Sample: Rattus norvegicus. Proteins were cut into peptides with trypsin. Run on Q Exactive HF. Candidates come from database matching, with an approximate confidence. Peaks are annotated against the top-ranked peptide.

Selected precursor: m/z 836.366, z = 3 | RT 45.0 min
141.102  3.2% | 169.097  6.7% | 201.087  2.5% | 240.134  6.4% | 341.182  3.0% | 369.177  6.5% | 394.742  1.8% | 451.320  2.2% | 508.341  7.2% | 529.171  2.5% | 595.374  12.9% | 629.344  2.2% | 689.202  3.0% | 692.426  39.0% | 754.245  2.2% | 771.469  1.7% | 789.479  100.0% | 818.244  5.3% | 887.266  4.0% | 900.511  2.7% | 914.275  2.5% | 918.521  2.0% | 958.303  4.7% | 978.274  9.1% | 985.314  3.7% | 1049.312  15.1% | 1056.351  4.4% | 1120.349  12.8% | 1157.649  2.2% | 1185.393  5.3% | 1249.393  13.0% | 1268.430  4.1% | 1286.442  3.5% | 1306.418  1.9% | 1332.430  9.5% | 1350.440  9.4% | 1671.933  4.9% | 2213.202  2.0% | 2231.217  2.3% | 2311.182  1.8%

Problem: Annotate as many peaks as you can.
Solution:
451.320,y1+
508.341,y2+
595.374,y3+
692.426,y4+
789.479,y5+
918.521,y6+
1157.649,y9+
529.171,b4+
689.202,b5+
818.244,b6+
978.274,b7+
1049.312,b8+
1120.349,b9+
1249.393,b10+
1350.440,b11+
771.469,y5-H2O+
900.511,y6-H2O+
754.245,b6-CH4SO+
914.275,b7-CH4SO+
985.314,b8-CH4SO+
1056.351,b9-CH4SO+
1185.393,b10-CH4SO+
1286.442,b11-CH4SO+
1332.430,b11-H2O+
141.102,int. PA-CO
169.097,int. PA
201.087,int. AE
240.134,int. PAA
341.182,int. TPAA
369.177,int. PAAE

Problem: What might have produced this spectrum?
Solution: (+42.01)-M(+15.99)DSHC(+57.02)EC(+57.02)AAETPAAEPPSGK(+304.21), probability 99%

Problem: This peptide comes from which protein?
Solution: APC membrane recruitment protein 2 (Amer2, A0A0G2JWK6), residues 37 to 56; number of other genes with the same peptide: 1.

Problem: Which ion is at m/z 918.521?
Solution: m/z 918.521 is assigned as y6+, that is, the last 6 residues (EPPSGK), charge 1+.

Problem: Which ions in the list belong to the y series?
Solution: y1, y2, y3, y4, y5, y6 and y9.

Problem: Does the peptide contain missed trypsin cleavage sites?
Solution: It has none.